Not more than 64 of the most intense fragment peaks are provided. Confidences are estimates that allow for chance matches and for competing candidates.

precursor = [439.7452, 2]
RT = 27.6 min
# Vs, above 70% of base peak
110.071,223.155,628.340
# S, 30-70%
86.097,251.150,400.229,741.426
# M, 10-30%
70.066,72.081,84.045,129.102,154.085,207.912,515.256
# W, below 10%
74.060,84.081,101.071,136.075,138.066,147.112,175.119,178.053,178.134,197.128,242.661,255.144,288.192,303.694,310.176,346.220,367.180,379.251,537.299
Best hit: HILDAGPR, 0.99
Calculated mass: 877.4770 Da
Matched intensity: 76%
Precursor neutral mass: 877.476 Da
Annotation:
70.066,P immonium
86.097,L/I immonium
110.071,H immonium
175.119,y1
223.155,a2
251.150,b2
255.144,y2-NH3
346.220,b3-H2O
400.229,y4
515.256,y5
628.340,y6
741.426,y7

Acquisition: The analysed material came from Amycolatopsis mediterranei S699. Conditions of this sample: material: cells. The protease used was trypsin. Data were collected on Q Exactive.